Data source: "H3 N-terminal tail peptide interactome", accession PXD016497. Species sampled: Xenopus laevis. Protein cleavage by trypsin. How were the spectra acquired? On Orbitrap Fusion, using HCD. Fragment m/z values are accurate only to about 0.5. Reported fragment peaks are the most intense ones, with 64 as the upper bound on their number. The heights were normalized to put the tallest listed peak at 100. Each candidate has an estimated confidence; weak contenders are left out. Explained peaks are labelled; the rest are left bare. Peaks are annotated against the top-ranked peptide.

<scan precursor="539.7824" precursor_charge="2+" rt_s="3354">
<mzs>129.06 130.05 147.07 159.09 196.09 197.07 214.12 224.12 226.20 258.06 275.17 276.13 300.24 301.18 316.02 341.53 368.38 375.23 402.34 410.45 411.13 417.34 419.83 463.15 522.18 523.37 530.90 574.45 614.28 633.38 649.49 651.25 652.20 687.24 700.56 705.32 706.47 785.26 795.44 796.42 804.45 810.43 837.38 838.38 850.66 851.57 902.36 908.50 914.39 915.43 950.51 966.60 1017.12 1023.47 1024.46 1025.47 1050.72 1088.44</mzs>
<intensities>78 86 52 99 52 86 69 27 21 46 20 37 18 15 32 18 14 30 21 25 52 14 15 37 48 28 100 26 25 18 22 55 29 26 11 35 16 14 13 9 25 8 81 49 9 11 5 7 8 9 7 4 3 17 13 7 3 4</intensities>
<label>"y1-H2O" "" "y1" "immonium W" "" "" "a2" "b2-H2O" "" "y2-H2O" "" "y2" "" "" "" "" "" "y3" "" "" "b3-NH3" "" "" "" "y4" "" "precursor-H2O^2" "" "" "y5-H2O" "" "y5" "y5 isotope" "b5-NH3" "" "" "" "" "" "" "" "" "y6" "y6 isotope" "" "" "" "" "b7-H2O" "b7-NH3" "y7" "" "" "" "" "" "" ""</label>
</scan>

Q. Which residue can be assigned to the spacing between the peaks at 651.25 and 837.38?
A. The interval measures 186.13 and matches tryptophan (W), residue mass 186.08.

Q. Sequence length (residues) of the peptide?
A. 8 residues.

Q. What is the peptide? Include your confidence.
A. QIWEFVEK (secure)

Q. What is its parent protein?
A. Dehydrogenase/reductase (SDR family) member 12 L homeolog (dhrs12.L, Q66J66), residues 105 to 112 (shared; other genes: 1).